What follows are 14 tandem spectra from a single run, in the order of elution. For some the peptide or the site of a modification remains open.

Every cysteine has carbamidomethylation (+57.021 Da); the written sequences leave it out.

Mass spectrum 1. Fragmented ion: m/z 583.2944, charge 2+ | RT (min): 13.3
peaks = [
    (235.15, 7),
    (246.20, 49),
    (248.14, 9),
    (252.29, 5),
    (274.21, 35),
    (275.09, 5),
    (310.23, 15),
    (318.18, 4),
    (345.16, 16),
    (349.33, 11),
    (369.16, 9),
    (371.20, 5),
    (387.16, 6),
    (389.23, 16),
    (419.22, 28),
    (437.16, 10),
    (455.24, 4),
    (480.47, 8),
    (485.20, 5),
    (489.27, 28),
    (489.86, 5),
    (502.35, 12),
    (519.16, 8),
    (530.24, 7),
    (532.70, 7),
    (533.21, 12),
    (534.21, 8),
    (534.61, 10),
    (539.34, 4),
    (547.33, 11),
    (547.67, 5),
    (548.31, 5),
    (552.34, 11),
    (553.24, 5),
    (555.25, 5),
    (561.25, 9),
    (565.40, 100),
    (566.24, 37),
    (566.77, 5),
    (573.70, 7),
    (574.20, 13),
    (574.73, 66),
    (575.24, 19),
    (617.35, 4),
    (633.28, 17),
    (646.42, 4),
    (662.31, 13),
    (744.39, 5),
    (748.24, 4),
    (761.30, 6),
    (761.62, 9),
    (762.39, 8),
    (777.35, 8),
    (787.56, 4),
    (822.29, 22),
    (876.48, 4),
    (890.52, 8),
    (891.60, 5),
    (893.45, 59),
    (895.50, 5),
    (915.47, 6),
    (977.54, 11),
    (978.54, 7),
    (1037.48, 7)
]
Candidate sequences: unknown
Measured neutral mass: 1164.574 Da

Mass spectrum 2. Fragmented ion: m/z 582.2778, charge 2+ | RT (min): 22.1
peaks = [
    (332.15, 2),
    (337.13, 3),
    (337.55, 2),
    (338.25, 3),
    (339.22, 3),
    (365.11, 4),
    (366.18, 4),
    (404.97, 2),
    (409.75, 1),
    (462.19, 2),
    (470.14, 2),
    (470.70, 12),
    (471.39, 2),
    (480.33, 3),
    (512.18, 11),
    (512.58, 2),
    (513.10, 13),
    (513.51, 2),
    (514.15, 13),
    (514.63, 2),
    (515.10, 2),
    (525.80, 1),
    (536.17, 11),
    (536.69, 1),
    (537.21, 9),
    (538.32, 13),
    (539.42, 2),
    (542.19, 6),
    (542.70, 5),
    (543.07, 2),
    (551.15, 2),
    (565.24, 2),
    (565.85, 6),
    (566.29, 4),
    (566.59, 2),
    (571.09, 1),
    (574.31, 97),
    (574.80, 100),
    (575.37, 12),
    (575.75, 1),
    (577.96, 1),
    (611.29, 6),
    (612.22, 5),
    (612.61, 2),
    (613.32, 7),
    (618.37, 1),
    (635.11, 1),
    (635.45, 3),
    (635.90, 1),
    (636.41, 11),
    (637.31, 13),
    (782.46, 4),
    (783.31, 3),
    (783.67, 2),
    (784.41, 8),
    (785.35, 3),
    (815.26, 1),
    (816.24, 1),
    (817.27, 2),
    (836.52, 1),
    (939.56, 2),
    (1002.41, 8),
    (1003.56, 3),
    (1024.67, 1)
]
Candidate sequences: no confident match
Measured neutral mass: 1162.541 Da

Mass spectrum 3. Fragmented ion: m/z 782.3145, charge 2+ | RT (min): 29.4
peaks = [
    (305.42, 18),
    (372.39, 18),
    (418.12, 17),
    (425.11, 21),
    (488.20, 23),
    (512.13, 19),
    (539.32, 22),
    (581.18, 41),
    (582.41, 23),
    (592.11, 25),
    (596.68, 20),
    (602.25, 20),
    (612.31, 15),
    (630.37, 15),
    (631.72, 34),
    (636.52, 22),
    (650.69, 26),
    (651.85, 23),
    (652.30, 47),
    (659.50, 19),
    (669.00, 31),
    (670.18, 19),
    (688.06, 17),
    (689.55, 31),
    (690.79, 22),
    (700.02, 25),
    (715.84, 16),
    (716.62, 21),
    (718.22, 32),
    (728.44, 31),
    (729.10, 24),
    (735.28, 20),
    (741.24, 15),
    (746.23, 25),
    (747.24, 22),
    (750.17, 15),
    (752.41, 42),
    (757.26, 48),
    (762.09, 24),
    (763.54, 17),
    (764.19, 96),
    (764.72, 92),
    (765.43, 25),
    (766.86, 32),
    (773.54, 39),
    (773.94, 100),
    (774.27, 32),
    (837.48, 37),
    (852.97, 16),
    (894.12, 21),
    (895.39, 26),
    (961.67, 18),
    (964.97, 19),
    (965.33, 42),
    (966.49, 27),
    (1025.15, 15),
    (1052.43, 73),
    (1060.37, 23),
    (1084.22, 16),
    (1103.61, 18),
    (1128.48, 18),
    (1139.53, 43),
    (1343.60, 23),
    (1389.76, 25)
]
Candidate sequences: {"(ac)-MNHSSAGGGMSSNER": 0.98}
Calculated monoisotopic mass: 1562.6202 Da
Precursor error: -3.7 ppm
From protein: Exoribonuclease phosphorolytic domain-containing protein (AB1Y20_008800, A0AB34JM34)
Measured neutral mass: 1562.614 Da
Residues whose order the peaks leave open: M1-H3, A6-G7, G8-M10, N13-R15
Interpreted peaks: 418.12 (y3), 425.11 (b3), 488.20 (y4-NH3), 512.13 (b4), 581.18 (b5-H2O), 592.11 (y5), 652.30 (b6-H2O), 773.54 (parent-H2O 2+), 774.27 (parent-NH3 2+), 837.48 (y8), 965.33 (y10), 966.49 (y10 13C), 1052.43 (y11), 1128.48 (b12-H2O), 1139.53 (y12)

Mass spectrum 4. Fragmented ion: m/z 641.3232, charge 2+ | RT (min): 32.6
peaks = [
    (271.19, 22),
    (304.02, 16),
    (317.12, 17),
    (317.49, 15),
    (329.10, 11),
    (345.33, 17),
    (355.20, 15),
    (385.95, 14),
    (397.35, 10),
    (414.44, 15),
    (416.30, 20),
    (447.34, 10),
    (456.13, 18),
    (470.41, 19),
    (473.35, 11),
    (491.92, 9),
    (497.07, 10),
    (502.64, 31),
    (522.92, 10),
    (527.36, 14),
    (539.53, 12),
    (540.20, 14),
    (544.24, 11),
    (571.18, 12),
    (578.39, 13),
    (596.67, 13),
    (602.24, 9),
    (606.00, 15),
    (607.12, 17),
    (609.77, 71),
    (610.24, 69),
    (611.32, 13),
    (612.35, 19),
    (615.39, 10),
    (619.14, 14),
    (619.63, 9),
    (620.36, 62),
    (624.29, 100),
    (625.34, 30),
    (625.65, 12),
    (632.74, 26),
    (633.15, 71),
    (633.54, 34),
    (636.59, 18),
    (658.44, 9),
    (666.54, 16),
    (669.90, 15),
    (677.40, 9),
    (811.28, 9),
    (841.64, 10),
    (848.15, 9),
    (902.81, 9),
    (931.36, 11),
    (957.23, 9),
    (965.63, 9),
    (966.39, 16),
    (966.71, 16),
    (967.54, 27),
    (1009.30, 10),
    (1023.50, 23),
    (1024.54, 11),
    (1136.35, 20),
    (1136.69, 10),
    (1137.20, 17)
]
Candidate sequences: unassigned
Measured neutral mass: 1280.632 Da

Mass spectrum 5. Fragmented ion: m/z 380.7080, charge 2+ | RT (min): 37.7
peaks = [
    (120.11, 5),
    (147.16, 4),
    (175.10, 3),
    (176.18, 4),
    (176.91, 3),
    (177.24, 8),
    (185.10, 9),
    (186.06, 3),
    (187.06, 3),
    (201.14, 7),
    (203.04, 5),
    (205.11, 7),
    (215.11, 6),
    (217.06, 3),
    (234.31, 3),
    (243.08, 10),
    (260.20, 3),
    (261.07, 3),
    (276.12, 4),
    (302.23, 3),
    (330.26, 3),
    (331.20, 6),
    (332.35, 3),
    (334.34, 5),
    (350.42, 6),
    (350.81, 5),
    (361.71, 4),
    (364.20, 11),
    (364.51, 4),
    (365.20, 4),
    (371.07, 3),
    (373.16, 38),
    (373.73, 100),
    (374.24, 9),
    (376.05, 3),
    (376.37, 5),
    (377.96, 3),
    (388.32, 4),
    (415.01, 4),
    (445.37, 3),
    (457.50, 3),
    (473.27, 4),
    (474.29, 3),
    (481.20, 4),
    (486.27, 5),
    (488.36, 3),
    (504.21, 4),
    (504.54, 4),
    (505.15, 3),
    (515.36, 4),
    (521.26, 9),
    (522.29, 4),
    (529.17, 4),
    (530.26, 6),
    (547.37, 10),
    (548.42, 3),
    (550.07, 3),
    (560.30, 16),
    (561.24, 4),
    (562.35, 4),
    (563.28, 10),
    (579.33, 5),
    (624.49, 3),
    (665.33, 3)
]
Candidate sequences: unassigned
Measured neutral mass: 759.401 Da

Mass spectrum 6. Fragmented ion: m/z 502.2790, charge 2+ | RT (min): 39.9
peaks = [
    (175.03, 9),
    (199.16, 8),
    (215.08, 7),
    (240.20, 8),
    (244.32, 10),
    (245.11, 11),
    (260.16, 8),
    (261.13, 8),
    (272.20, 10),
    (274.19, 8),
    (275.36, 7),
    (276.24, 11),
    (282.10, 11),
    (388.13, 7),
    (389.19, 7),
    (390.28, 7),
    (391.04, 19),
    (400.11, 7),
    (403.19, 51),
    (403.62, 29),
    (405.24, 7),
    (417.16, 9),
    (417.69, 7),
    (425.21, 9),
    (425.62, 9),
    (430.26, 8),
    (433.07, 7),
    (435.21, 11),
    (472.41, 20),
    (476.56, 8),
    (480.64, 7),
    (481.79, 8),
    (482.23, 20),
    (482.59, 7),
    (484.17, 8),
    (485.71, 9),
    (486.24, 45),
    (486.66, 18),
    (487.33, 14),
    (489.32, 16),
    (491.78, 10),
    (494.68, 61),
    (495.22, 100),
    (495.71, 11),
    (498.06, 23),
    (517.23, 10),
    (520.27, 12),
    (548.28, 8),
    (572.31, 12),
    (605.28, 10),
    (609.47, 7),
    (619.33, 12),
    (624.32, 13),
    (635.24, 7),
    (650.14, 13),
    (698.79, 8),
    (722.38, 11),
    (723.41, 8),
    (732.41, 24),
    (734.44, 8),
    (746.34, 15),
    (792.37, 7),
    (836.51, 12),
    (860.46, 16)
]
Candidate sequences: no peptide assigned
Measured neutral mass: 1002.543 Da

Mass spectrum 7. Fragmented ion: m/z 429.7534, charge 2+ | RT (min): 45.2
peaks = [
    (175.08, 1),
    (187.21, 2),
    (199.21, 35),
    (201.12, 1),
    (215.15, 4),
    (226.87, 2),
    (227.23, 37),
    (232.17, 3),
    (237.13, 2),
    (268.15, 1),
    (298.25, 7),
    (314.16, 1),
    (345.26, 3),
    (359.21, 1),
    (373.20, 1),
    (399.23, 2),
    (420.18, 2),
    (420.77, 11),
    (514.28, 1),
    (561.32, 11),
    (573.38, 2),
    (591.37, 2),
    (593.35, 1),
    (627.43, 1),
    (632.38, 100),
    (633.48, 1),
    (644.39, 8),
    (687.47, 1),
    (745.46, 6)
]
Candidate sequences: {"ILAESIGR": 0.90}
Calculated monoisotopic mass: 857.4971 Da
Precursor error: -5.6 ppm
From protein: magnesium chelatase (AB1Y20_016567, A0AB34ICV3)
Measured neutral mass: 857.492 Da
Residues whose order the peaks leave open: E4-S5, G7-R8
Interpreted peaks: 199.21 (a2), 215.15 (y2-NH3), 227.23 (b2), 232.17 (y2), 298.25 (b3), 345.26 (y3), 399.23 (a4), 420.77 (parent-H2O 2+), 514.28 (b5), 561.32 (y5), 627.43 (b6), 632.38 (y6), 633.48 (y6 13C), 745.46 (y7)

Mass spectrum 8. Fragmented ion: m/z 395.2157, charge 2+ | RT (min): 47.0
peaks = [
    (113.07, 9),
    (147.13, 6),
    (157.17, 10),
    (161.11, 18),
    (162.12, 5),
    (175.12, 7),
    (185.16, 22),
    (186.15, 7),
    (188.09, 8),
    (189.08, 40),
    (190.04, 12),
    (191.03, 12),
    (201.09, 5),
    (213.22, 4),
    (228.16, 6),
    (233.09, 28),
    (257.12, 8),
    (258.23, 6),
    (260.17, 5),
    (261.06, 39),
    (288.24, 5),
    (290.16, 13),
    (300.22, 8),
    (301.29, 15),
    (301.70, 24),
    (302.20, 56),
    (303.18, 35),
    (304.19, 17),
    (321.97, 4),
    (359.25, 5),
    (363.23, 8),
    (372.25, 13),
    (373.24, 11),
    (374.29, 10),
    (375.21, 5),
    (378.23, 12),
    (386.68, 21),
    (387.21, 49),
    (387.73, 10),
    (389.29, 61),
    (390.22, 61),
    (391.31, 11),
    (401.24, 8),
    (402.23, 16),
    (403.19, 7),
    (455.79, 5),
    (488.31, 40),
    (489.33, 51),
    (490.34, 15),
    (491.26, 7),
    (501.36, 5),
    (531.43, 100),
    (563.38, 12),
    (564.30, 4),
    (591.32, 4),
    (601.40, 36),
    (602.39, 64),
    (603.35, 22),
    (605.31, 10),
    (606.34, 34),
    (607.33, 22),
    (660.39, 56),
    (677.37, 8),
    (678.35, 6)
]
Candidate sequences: no reliable match
Measured neutral mass: 788.417 Da

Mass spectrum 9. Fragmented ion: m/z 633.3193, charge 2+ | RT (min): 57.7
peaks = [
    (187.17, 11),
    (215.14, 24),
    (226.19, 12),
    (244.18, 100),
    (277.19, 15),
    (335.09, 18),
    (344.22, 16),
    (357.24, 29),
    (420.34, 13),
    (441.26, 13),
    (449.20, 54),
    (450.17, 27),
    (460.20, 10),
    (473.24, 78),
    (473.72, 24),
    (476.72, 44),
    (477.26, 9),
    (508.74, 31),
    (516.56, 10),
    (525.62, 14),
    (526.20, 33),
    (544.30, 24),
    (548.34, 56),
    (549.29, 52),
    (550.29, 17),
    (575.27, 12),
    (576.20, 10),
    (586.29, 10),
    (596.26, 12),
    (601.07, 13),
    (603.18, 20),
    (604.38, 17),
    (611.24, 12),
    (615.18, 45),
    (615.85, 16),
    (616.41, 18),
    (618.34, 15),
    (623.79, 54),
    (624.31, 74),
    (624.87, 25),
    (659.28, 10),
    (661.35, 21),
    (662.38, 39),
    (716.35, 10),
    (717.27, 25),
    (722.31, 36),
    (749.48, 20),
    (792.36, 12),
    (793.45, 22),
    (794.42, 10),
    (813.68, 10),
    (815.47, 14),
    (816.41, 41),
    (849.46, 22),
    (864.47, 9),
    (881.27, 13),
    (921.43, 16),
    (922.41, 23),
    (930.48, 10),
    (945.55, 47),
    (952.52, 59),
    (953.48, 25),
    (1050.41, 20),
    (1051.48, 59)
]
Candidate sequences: {"TIETVDFQANK": 0.50}
Measured neutral mass: 1264.624 Da
Interpreted peaks: 187.17 (a2), 215.14 (b2), 344.22 (b3), 460.20 (y4), 526.20 (y9 2+ or b5-H2O), 544.30 (b5), 624.31 (parent-H2O 2+), 659.28 (b6), 722.31 (y6), 922.41 (y8), 1051.48 (y9)

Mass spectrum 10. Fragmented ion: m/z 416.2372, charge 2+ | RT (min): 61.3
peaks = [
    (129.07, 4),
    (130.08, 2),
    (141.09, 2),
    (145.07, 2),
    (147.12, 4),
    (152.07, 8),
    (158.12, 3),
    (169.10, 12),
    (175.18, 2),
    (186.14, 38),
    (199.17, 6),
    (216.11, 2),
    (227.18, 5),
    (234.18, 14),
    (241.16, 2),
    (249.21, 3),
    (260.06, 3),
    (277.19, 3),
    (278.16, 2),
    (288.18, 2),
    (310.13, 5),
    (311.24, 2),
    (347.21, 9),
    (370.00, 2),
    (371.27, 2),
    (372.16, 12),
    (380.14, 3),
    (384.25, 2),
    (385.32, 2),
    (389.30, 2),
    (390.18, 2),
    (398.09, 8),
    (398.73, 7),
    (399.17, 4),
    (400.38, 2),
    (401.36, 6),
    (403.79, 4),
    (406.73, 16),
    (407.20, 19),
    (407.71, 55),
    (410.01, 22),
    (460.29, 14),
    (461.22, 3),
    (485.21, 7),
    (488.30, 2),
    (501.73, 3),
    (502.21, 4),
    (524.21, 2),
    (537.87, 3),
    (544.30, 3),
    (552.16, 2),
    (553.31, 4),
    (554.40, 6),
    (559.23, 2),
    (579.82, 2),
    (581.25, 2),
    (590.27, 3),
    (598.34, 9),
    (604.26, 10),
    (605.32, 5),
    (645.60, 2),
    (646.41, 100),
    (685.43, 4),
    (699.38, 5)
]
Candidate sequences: {"GQWILSK": 0.80}
Measured neutral mass: 830.460 Da
Interpreted peaks: 129.07 (y1-H2O), 147.12 (y1), 158.12 (a2), 169.10 (b2-NH3), 186.14 (b2), 234.18 (y2), 347.21 (y3), 372.16 (b3), 407.71 (parent-H2O 2+), 460.29 (y4), 461.22 (y4 13C), 485.21 (b4), 598.34 (b5), 646.41 (y5), 685.43 (b6)

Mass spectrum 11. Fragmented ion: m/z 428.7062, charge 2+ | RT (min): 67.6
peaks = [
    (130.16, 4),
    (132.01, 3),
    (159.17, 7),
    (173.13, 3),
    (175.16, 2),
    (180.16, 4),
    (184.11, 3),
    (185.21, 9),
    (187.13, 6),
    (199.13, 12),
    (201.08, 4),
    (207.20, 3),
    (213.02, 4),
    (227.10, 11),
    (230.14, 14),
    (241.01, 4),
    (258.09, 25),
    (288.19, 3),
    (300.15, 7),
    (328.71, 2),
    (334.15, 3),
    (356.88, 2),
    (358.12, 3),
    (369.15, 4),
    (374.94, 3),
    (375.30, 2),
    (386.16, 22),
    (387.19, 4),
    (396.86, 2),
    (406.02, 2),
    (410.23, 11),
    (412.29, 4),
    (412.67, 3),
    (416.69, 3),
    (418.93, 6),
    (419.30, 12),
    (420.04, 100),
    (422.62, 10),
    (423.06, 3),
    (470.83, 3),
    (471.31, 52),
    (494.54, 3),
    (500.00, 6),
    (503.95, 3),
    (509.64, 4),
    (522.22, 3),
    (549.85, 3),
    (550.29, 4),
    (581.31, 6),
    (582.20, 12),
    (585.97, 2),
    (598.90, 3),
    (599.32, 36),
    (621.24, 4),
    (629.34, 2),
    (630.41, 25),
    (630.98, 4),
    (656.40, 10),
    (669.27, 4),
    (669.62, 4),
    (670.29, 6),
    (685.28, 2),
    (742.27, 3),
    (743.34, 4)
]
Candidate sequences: no reliable match
Measured neutral mass: 855.398 Da

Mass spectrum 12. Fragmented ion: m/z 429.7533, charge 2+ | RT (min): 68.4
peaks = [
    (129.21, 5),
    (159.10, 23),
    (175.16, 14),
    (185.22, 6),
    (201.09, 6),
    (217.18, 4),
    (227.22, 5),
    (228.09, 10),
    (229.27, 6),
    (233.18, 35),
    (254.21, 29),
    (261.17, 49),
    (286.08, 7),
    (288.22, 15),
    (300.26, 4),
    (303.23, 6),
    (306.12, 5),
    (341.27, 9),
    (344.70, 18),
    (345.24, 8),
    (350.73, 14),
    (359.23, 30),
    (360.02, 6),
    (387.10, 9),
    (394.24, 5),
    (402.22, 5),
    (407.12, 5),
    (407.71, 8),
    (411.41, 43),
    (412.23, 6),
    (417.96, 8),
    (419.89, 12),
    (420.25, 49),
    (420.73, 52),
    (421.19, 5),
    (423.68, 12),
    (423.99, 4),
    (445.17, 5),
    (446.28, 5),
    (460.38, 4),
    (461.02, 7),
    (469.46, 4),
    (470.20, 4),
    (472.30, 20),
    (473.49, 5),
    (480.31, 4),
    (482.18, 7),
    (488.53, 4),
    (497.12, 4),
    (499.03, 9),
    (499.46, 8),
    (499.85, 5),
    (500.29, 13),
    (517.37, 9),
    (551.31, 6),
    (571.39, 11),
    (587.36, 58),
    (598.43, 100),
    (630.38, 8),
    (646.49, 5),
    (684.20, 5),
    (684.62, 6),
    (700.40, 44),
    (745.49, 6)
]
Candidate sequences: {"ASLDLALR": 0.99}
Calculated monoisotopic mass: 857.4971 Da
Precursor error: -5.8 ppm
From protein: Uncharacterized protein (AB1Y20_013653, A0AB34IJ93)
Measured neutral mass: 857.492 Da
Residues whose order the peaks leave open: none
Interpreted peaks: 159.10 (b2), 175.16 (y1), 254.21 (b3-H2O), 288.22 (y2), 341.27 (y3-H2O), 350.73 (y6 2+), 359.23 (y3), 387.10 (b4), 394.24 (y7 2+), 420.73 (parent-H2O 2+), 472.30 (y4), 473.49 (y4 13C), 482.18 (b5-H2O), 500.29 (b5), 571.39 (b6), 587.36 (y5), 700.40 (y6)

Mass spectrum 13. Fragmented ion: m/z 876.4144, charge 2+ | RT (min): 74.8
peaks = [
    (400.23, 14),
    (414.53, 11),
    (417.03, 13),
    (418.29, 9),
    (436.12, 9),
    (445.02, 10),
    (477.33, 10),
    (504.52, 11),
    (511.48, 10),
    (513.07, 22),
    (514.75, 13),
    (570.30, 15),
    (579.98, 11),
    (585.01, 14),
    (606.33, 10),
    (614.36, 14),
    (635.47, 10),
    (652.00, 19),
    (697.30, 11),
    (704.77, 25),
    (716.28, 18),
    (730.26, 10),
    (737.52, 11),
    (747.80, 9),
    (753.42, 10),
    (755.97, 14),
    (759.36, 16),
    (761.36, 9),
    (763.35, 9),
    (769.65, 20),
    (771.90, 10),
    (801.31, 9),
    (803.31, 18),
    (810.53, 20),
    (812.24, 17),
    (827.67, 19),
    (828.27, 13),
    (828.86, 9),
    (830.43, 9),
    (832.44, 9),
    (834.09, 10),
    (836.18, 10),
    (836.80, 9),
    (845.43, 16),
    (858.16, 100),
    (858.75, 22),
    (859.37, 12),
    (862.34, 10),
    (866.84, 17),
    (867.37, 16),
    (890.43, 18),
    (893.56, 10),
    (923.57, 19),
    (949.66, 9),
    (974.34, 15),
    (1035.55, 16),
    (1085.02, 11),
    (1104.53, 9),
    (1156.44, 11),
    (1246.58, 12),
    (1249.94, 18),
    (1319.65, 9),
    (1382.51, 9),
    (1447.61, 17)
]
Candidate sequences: {"AAVQMM(ox)DVSGLEAQASK": 0.50, "AAVQM(ox)MDVSGLEAQASK": 0.40}
From protein: Chloroplast light harvesting protein (AB1Y20_021339, A0AB34JIF1)
Measured neutral mass: 1750.814 Da
Interpreted peaks for the leading candidate: 755.97 (y14 2+), 763.35 (b7), 803.31 (y8), 862.34 (b8), 867.37 (parent-H2O 2+), 890.43 (y9), 1104.53 (y11), 1319.65 (b13), 1382.51 (y13), 1447.61 (b14)

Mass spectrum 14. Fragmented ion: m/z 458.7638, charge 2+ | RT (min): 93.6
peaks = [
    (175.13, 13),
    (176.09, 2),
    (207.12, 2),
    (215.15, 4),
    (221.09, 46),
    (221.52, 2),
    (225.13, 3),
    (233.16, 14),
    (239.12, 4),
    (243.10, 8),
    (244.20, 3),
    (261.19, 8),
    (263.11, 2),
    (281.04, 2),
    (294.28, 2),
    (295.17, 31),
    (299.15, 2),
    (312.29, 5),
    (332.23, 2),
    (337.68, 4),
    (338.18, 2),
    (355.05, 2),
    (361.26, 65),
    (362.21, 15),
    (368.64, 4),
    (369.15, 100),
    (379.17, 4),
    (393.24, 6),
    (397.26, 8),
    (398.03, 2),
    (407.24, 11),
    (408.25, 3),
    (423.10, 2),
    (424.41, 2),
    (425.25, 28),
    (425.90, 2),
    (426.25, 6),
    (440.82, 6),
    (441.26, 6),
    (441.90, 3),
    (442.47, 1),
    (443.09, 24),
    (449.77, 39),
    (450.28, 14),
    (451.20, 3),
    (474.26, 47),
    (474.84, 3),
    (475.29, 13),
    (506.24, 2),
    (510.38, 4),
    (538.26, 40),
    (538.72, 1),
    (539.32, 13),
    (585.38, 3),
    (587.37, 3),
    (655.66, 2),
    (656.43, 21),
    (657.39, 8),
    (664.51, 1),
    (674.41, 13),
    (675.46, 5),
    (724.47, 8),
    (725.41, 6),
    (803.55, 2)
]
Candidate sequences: {"ELSLLWR": 0.85}
Calculated monoisotopic mass: 915.5178 Da
Precursor error: -5.2 ppm
From protein: cGMP-dependent protein kinase (AB1Y20_006698, A0AB34J133)
Measured neutral mass: 915.513 Da
Residues whose order the peaks leave open: E1-L2
Interpreted peaks: 175.13 (y1), 215.15 (a2), 225.13 (b2-H2O), 243.10 (b2), 294.28 (y4 2+), 312.29 (b3-H2O), 337.68 (y5 2+), 361.26 (y2), 362.21 (y2 13C), 425.25 (b4-H2O), 449.77 (parent-H2O 2+), 474.26 (y3), 538.26 (b5-H2O), 587.37 (y4), 656.43 (y5-H2O), 674.41 (y5), 675.46 (y5 13C), 724.47 (b6-H2O)

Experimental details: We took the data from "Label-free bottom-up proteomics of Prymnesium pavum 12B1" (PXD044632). The origin of the sample is Prymnesium parvum. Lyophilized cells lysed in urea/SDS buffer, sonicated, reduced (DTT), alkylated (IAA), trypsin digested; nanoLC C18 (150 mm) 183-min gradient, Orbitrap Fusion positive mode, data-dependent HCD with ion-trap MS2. Conditions of this sample: strain: 12B1; material: lyophilized cell pellet; extract: tryptic peptides (urea/SDS lysate). For digestion, trypsin was used. Acquisition details: instrument Orbitrap Fusion, fragmentation CID. Fragment tolerance: 0.5 m/z.